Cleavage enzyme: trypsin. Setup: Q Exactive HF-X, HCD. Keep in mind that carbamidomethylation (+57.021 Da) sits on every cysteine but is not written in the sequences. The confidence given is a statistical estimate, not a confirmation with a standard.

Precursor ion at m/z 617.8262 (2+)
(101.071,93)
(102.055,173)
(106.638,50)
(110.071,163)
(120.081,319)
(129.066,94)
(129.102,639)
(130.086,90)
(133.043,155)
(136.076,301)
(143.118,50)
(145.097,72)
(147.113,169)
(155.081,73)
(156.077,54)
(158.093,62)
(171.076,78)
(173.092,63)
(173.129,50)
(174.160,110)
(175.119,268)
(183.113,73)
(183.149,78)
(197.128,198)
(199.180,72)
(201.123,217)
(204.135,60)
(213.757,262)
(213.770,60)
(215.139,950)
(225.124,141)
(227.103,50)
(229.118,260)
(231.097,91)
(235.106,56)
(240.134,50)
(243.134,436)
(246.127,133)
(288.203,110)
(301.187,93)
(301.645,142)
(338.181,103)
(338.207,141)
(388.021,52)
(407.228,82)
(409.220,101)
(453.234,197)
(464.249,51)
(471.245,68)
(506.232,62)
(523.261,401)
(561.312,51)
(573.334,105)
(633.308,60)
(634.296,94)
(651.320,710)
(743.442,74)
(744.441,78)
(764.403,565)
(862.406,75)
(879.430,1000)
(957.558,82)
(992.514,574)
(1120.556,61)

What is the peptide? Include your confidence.
ELLDIQNAYR (confident)

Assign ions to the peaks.
imm. Q 101.071 | a1 102.055 | imm. Y 136.076 | y1-NH3 158.093 | y1 175.119 | internal LD-CO 201.123 | a2 215.139 | b2-H2O 225.124 | internal LD 229.118 | internal AY 235.106 | b2 243.134 | y2 338.181 | b3-H2O 338.207 | y3 409.220 | b4-H2O 453.234 | b4 471.245 | y4-NH3 506.232 | y4 523.261 | y5-NH3 634.296 | y5 651.320 | y6 764.403 | y7-NH3 862.406 | y7 879.430 | y8 992.514